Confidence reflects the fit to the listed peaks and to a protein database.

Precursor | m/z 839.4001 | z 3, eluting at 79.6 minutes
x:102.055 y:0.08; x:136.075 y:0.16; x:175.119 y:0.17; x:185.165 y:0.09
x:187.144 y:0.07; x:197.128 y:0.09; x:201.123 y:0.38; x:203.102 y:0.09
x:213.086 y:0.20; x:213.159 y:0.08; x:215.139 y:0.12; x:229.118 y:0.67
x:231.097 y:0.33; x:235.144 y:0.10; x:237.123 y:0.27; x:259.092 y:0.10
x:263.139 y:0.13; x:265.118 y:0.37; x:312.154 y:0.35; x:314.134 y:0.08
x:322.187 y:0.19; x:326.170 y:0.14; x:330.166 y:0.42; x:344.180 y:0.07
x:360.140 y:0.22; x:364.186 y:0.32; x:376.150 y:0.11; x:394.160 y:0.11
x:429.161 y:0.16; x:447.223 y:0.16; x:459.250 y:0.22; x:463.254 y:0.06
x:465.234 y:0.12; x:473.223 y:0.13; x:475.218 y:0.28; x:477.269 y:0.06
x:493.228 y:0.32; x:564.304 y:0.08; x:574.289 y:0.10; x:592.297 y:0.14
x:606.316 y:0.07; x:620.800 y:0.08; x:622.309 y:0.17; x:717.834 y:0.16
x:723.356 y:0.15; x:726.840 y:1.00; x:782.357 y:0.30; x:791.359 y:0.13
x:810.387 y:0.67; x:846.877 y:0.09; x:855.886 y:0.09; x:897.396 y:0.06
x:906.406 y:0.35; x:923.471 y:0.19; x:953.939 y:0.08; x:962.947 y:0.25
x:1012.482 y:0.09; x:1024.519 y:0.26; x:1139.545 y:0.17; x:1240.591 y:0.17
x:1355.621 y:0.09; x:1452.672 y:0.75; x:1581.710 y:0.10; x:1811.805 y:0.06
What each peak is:
102.055  imm(E)
136.075  imm(Y)
175.119  y1
185.165  internal-VI-CO
187.144  internal-IT-CO
197.128  internal-IT-H2O
201.123  a2
203.102  internal-ET-CO
213.086  internal-PD
213.159  internal-VI
215.139  internal-IT
229.118  b2
231.097  internal-ET
235.144  internal-YV-CO
237.123  internal-TY-CO
259.092  internal-EE
263.139  internal-YV
265.118  internal-TY
312.154  b3-H2O
314.134  internal-PDT
322.187  y2
326.170  internal-ITE-H2O
330.166  b3
344.180  internal-ITE
360.140  internal-TEE
364.186  internal-TYV
376.150  internal-ETY-H2O
394.160  internal-ETY
429.161  internal-PDTD
459.250  y3
465.234  a4
473.223  internal-ITEE
475.218  b4-H2O
477.269  internal-TYVI
493.228  b4
564.304  a5
574.289  b5-H2O
592.297  b5
620.800  y10(2+)
622.309  y4
717.834  y12-H2O(2+)
723.356  y5
726.840  y12(2+)
782.357  y13-H2O(2+)
791.359  y13(2+)
810.387  y6
846.877  y14-H2O(2+)
855.886  y14(2+)
897.396  y15-H2O(2+)
906.406  y15(2+)
923.471  y7
953.939  y16-H2O(2+)
962.947  y16(2+)
1012.482  y17(2+)
1024.519  y8
1139.545  y9
1240.591  y10
1355.621  y11
1452.672  y12
1581.710  y13
1811.805  y15
Top candidate: VETYVITEEPDTDTISTYHFR
Certainty: near certain
Also possible: none
Modifications: none | Elemental formula: C112H166N26O40 | Precursor error: +1.2 ppm | Share of listed intensity explained: 98% | Cleavages seen: 19 of 20 | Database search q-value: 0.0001 | Source protein: Aminotransferase class I/classII large domain-containing protein (AXG93_496s1190, A0A176VR21) | Position in protein: 79-99 | Order taken from the database: V1-E2

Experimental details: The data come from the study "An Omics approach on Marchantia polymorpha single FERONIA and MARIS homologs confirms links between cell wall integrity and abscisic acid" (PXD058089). Derived from Marchantia polymorpha. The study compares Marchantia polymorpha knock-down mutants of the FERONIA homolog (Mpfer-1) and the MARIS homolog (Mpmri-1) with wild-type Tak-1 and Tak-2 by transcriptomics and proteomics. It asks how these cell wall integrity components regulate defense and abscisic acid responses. The enzyme used for digestion was trypsin. Instrument: Q Exactive Plus (fragmentation by HCD).